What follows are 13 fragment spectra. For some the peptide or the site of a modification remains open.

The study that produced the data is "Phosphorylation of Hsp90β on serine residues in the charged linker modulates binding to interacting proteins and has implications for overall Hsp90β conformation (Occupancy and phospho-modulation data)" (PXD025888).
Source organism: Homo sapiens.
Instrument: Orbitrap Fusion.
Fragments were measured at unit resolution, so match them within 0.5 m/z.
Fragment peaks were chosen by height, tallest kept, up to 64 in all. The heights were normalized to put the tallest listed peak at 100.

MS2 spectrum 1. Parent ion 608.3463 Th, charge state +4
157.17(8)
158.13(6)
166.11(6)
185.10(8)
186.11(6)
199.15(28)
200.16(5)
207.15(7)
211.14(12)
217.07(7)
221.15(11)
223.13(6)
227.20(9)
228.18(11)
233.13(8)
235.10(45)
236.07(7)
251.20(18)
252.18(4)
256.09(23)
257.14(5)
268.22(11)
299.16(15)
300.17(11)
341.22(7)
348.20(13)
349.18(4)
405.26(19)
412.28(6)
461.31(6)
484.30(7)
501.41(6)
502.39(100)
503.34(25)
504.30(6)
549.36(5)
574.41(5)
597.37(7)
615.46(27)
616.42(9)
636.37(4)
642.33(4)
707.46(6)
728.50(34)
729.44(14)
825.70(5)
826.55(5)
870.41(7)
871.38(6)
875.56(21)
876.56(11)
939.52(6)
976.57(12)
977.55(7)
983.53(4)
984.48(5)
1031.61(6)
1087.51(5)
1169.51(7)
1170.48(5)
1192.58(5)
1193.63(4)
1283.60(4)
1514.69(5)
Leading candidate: AALLNAILHSAYSETFLLPHLK(+8)
Match confidence: 99%
Calculated monoisotopic mass: 2429.3562 Da; Bonds covered: 11 of 21
Annotated peaks: 268.22 (y2), 405.26 (y3), 502.39 (y4), 615.46 (y5), 728.50 (y6), 875.56 (y7), 976.57 (y8), 1192.58 (y10), 939.52 (y16²⁺), 1031.61 (y18²⁺), 256.09 (b3), 185.10 (b4²⁺), 251.20 (y2-NH3), 484.30 (y4-H2O), 228.18 (a3), 341.22 (a4), 503.34 (y4+i), 616.42 (y5+i), 729.44 (y6+i), 876.56 (y7+i), 977.55 (y8+i), 1193.63 (y10+i)

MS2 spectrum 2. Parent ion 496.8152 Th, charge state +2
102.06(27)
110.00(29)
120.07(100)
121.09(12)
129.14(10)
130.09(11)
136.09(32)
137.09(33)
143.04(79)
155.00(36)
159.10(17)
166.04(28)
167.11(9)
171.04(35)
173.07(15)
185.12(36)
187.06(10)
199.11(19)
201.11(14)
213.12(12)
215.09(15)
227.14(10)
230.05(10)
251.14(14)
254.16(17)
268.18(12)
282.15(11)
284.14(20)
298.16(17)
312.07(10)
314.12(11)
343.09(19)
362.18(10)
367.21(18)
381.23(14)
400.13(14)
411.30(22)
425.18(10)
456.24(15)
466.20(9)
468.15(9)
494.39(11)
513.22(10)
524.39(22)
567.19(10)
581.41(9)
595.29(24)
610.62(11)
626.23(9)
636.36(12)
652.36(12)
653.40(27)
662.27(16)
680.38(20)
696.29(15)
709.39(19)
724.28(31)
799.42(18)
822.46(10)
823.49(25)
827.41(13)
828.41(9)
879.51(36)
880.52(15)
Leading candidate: LGLNDILVK(+8)
Match confidence: 99%
Calculated monoisotopic mass: 991.6157 Da; Bonds covered: 8 of 8
Annotated peaks: 155.00 (y1), 254.16 (y2), 367.21 (y3), 595.29 (y5), 298.16 (y5²⁺), 709.39 (y6), 822.46 (y7), 879.51 (y8), 171.04 (b2), 284.14 (b3), 513.22 (b5), 626.23 (b6), 137.09 (y1-H2O), 143.04 (a2), 880.52 (y8+i)

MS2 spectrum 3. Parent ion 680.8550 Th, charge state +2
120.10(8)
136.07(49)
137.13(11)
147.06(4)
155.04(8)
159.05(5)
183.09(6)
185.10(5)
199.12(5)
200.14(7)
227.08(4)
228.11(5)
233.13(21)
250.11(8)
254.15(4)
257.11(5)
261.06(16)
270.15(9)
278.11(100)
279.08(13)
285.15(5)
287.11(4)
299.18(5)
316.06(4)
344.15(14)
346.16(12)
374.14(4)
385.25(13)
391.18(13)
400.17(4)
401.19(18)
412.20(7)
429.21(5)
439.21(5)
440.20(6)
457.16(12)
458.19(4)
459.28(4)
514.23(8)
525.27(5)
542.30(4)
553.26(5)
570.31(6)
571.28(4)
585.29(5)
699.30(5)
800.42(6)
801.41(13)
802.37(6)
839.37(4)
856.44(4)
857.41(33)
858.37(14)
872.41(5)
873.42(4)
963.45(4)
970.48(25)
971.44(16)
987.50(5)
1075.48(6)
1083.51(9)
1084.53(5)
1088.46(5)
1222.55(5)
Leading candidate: YNILGTNAIMDK(+8)
Match confidence: 99%
Calculated monoisotopic mass: 1359.6948 Da; Bonds covered: 10 of 11
Annotated peaks: 155.04 (y1), 270.15 (y2), 401.19 (y3), 514.23 (y4), 585.29 (y5), 699.30 (y6), 800.42 (y7), 857.41 (y8), 429.21 (y8²⁺), 970.48 (y9), 1083.51 (y10), 542.30 (y10²⁺), 278.11 (b2), 391.18 (b3), 839.37 (y8-H2O), 261.06 (b2-NH3), 374.14 (b3-NH3), 250.11 (a2), 858.37 (y8+i), 971.44 (y9+i), 1084.53 (y10+i)

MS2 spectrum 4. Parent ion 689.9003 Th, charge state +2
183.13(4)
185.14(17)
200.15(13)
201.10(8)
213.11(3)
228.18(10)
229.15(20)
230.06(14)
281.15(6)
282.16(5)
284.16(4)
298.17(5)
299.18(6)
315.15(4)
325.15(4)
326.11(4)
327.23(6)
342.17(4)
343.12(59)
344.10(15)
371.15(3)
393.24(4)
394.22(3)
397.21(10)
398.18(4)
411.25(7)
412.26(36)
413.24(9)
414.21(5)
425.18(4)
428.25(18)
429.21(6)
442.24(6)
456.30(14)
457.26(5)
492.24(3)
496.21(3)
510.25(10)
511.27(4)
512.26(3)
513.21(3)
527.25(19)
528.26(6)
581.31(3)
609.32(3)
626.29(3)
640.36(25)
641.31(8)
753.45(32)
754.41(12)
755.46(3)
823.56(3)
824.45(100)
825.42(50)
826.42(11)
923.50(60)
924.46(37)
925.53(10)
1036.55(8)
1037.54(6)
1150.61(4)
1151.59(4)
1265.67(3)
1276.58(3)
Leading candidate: LDNLVAILDINR(+10)
Match confidence: 99%
Calculated monoisotopic mass: 1377.7855 Da; Bonds covered: 11 of 11
Annotated peaks: 185.14 (y1), 299.18 (y2), 412.26 (y3), 527.25 (y4), 640.36 (y5), 753.45 (y6), 824.45 (y7), 923.50 (y8), 1036.55 (y9), 1150.61 (y10), 1265.67 (y11), 229.15 (b2), 343.12 (b3), 456.30 (b4), 626.29 (b6), 281.15 (y2-H2O), 510.25 (y4-NH3), 325.15 (b3-H2O), 609.32 (b6-NH3), 315.15 (a3), 428.25 (a4), 413.24 (y3+i), 457.26 (b4+i), 511.27 (y4-NH3+i), 528.26 (y4+i), 641.31 (y5+i), 754.41 (y6+i), 825.42 (y7+i), 924.46 (y8+i), 1037.54 (y9+i), 1151.59 (y10+i)

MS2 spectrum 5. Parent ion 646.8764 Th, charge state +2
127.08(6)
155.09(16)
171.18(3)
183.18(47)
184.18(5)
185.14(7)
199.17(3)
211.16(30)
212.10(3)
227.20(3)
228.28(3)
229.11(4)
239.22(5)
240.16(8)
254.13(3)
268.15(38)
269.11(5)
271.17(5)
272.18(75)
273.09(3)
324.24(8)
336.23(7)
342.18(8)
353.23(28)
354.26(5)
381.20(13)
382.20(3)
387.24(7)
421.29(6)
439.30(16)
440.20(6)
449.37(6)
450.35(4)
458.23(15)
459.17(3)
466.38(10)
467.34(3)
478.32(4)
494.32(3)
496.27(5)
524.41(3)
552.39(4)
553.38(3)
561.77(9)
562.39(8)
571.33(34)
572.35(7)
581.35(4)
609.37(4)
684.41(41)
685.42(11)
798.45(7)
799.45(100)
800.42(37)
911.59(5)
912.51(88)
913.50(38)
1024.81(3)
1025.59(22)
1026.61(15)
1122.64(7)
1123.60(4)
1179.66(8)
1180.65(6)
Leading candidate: LGPLLDILADSR(+10)
Match confidence: 99%
Calculated monoisotopic mass: 1291.7375 Da; Bonds covered: 11 of 11
Annotated peaks: 185.14 (y1), 272.18 (y2), 387.24 (y3), 458.23 (y4), 571.33 (y5), 684.41 (y6), 799.45 (y7), 912.51 (y8), 1025.59 (y9), 1122.64 (y10), 561.77 (y10²⁺), 1179.66 (y11), 171.18 (b2), 268.15 (b3), 381.20 (b4), 494.32 (b5), 609.37 (b6), 254.13 (y2-H2O), 240.16 (a3), 353.23 (a4), 466.38 (a5), 382.20 (b4+i), 459.17 (y4+i), 572.35 (y5+i), 685.42 (y6+i), 800.42 (y7+i), 913.50 (y8+i), 1026.61 (y9+i), 1123.60 (y10+i), 1180.65 (y11+i)

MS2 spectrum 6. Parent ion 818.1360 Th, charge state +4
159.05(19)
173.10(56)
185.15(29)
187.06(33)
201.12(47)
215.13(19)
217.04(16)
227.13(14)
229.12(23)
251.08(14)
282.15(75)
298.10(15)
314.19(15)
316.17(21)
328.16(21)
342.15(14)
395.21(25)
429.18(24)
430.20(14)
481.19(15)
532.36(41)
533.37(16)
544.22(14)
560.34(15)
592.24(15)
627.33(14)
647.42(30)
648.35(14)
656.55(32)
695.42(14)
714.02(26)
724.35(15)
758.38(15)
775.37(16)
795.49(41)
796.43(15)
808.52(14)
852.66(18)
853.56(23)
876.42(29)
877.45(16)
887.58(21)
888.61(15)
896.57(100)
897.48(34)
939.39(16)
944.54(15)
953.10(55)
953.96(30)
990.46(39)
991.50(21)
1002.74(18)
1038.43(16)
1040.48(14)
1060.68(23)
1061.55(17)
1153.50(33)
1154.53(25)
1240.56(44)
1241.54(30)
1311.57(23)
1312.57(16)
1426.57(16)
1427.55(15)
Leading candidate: SLIDMYSEVLDVLSDYDASYNTQDHLPR(+10)
Match confidence: 99%
Calculated monoisotopic mass: 3268.5110 Da; Bonds covered: 22 of 27
Annotated peaks: 185.15 (y1), 282.15 (y2), 395.21 (y3), 532.36 (y4), 647.42 (y5), 775.37 (y6), 876.42 (y7), 990.46 (y8), 1153.50 (y9), 1240.56 (y10), 1311.57 (y11), 656.55 (y11²⁺), 1426.57 (y12), 714.02 (y12²⁺), 795.49 (y13²⁺), 896.57 (y15²⁺), 953.10 (y16²⁺), 1002.74 (y17²⁺), 201.12 (b2), 314.19 (b3), 429.18 (b4), 560.34 (b5), 939.39 (b8), 1038.43 (b9), 758.38 (y6-NH3), 173.10 (a2), 533.37 (y4+i), 648.35 (y5+i), 877.45 (y7+i), 991.50 (y8+i), 1154.53 (y9+i), 1241.54 (y10+i), 1312.57 (y11+i), 1427.55 (y12+i)

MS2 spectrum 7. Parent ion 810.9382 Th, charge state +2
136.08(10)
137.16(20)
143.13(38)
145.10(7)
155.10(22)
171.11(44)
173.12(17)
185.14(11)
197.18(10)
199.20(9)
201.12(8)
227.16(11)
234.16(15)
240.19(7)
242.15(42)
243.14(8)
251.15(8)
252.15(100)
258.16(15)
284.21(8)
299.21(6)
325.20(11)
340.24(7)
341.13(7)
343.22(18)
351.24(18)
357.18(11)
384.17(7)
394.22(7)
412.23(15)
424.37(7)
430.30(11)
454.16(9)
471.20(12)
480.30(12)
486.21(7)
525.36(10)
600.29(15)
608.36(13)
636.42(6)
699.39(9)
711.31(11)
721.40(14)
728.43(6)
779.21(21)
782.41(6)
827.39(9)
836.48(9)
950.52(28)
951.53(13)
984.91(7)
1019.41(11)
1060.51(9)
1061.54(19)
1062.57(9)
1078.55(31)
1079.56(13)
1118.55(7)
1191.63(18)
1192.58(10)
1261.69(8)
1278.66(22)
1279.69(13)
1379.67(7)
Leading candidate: GLATSLQNDLQEVPK(+8)
Match confidence: 99%
Calculated monoisotopic mass: 1619.8610 Da; Bonds covered: 14 of 14
Annotated peaks: 155.10 (y1), 252.15 (y2), 351.24 (y3), 480.30 (y4), 608.36 (y5), 721.40 (y6), 836.48 (y7), 950.52 (y8), 1078.55 (y9), 1191.63 (y10), 1278.66 (y11), 1379.67 (y12), 782.41 (y14²⁺), 171.11 (b2), 242.15 (b3), 343.22 (b4), 430.30 (b5), 137.16 (y1-H2O), 234.16 (y2-H2O), 1060.51 (y9-H2O), 1061.54 (y9-NH3), 1261.69 (y11-NH3), 325.20 (b4-H2O), 412.23 (b5-H2O), 525.36 (b6-H2O), 143.13 (a2), 951.53 (y8+i), 1062.57 (y9-NH3+i), 1079.56 (y9+i), 1192.58 (y10+i), 1279.69 (y11+i)

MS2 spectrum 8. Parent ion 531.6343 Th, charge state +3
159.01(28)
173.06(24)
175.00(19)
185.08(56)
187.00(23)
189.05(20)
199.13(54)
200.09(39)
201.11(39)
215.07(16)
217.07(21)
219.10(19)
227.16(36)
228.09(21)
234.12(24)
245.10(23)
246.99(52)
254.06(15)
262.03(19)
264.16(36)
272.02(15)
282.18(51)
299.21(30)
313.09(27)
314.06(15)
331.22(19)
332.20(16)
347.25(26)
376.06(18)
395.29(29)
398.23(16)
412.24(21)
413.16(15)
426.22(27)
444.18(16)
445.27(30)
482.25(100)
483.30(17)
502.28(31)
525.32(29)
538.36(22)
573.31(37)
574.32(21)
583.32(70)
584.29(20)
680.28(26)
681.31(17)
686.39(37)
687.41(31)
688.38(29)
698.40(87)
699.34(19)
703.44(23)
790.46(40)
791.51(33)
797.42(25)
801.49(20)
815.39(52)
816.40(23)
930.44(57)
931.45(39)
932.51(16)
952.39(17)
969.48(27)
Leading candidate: ILAQVVGDVDTSLPR(+10)
Match confidence: 99%
Calculated monoisotopic mass: 1591.8809 Da; Bonds covered: 11 of 14
Annotated peaks: 185.08 (y1), 282.18 (y2), 395.29 (y3), 482.25 (y4), 583.32 (y5), 698.40 (y6), 797.42 (y7), 969.48 (y9), 227.16 (b2), 426.22 (b4), 525.32 (b5), 264.16 (y2-H2O), 199.13 (a2), 398.23 (a4), 483.30 (y4+i), 699.34 (y6+i)

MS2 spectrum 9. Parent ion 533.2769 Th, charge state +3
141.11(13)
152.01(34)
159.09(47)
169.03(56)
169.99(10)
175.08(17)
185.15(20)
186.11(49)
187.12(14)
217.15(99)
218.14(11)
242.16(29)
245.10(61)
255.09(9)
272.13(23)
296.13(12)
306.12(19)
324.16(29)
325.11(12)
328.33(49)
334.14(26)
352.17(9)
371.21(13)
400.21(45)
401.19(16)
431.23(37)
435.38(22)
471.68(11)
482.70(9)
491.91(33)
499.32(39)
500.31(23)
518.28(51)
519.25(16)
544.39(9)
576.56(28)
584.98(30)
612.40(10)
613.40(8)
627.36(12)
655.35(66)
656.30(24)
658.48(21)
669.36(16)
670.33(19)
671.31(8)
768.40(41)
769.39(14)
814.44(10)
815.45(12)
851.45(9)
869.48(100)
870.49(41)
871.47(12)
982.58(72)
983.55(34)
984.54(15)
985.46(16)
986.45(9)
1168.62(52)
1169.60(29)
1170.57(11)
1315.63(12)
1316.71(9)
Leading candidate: GQPFWLTLHFEGR(+10)
Match confidence: 99%
Calculated monoisotopic mass: 1596.8077 Da; Bonds covered: 11 of 12
Annotated peaks: 185.15 (y1), 242.16 (y2), 371.21 (y3), 518.28 (y4), 655.35 (y5), 768.40 (y6), 869.48 (y7), 435.38 (y7²⁺), 982.58 (y8), 491.91 (y8²⁺), 1168.62 (y9), 584.98 (y9²⁺), 1315.63 (y10), 658.48 (y10²⁺), 186.11 (b2), 851.45 (y7-H2O), 169.03 (b2-NH3), 255.09 (a3), 328.33 (y8³⁺ or y5²⁺), 670.33 (b11-NH3²⁺ or b11-H2O²⁺), 159.09 (immonium W), 519.25 (y4+i), 656.30 (y5+i), 769.39 (y6+i), 870.49 (y7+i), 983.55 (y8+i), 1169.60 (y9+i), 1316.71 (y10+i)

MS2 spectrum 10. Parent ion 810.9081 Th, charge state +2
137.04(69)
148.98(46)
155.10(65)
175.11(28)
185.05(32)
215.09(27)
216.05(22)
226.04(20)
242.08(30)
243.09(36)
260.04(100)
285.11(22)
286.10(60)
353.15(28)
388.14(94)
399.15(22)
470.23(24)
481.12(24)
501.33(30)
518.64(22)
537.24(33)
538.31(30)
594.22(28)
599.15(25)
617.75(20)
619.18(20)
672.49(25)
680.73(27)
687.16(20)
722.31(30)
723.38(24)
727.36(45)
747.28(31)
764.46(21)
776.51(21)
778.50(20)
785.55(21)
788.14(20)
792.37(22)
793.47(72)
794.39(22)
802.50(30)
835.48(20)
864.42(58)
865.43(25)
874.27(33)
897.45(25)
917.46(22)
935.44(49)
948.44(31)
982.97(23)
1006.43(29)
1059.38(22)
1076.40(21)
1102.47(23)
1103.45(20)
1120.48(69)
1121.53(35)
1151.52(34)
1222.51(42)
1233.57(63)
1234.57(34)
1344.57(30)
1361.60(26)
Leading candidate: MQQLNAAHQEALMK(+8)
Match confidence: 99%
Calculated monoisotopic mass: 1619.8003 Da; Bonds covered: 12 of 13
Annotated peaks: 155.10 (y1), 286.10 (y2), 399.15 (y3), 470.23 (y4), 599.15 (y5), 727.36 (y6), 864.42 (y7), 935.44 (y8), 1006.43 (y9), 1120.48 (y10), 1233.57 (y11), 617.75 (y11²⁺), 1361.60 (y12), 260.04 (b2), 388.14 (b3), 501.33 (b4), 1151.52 (b10), 1222.51 (b11), 137.04 (y1-H2O), 917.46 (y8-H2O), 1102.47 (y10-H2O), 672.49 (y12-H2O²⁺), 242.08 (b2-H2O), 243.09 (b2-NH3), 865.43 (y7+i), 1103.45 (y10-H2O+i), 1121.53 (y10+i), 1234.57 (y11+i)

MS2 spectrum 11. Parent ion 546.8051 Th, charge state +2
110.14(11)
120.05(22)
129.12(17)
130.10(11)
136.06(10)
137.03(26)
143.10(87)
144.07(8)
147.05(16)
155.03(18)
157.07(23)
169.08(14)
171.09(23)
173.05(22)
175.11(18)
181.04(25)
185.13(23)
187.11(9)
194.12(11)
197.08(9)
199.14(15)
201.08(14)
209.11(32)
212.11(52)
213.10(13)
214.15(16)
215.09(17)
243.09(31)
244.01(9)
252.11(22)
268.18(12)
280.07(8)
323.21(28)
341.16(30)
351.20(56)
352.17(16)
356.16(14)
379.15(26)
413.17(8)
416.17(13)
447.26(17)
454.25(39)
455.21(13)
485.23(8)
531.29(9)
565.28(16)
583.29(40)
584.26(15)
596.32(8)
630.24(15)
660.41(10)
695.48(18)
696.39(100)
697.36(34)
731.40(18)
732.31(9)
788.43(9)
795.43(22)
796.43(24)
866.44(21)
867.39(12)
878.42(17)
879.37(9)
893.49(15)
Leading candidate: EPAVLELEGK(+8)
Match confidence: 99%
Calculated monoisotopic mass: 1091.5954 Da; Bonds covered: 8 of 9
Annotated peaks: 155.03 (y1), 212.11 (y2), 341.16 (y3), 454.25 (y4), 583.29 (y5), 696.39 (y6), 795.43 (y7), 866.44 (y8), 194.12 (y2-H2O), 565.28 (y5-H2O), 209.11 (b2-H2O), 280.07 (b3-H2O), 379.15 (b4-H2O), 199.14 (a2), 455.21 (y4+i), 584.26 (y5+i), 697.36 (y6+i), 867.39 (y8+i)

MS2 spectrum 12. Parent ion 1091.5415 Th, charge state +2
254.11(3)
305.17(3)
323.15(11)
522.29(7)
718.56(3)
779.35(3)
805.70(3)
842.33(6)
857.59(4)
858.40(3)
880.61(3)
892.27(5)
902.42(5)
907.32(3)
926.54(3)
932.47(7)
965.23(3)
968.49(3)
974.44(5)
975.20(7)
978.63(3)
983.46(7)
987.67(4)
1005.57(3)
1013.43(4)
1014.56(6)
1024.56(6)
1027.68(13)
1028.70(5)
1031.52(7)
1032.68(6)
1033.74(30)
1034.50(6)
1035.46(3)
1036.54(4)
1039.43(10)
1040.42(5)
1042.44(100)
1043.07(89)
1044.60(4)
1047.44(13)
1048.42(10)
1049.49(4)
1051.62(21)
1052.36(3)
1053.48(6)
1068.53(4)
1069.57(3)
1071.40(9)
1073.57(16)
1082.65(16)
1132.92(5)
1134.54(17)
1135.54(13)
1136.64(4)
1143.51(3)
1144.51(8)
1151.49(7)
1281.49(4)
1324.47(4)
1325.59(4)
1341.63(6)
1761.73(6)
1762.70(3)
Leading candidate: no confident match

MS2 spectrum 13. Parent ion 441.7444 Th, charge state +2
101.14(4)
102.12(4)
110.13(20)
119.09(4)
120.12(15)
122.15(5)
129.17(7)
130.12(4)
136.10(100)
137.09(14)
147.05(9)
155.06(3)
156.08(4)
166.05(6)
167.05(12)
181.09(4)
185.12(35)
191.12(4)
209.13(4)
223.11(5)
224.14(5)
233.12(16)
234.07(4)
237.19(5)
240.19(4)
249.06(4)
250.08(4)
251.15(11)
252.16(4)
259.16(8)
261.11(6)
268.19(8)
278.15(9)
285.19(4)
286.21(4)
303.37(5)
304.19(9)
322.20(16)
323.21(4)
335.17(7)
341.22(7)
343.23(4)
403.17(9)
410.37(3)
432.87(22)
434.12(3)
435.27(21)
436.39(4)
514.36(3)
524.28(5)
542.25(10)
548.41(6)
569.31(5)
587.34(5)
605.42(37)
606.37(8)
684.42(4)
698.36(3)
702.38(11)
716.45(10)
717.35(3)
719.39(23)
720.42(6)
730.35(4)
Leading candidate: YNGLIHR(+10)
Match confidence: 99%
Calculated monoisotopic mass: 881.4747 Da; Bonds covered: 6 of 6
Annotated peaks: 185.12 (y1), 322.20 (y2), 435.27 (y3), 548.41 (y4), 605.42 (y5), 719.39 (y6), 278.15 (b2), 335.17 (b3), 698.36 (b6), 167.05 (y1-H2O), 304.19 (y2-H2O), 702.38 (y6-NH3), 261.11 (b2-NH3), 250.08 (a2), 432.87 (parent-H2O²⁺), 110.13 (immonium H), 436.39 (y3+i), 606.37 (y5+i), 720.42 (y6+i)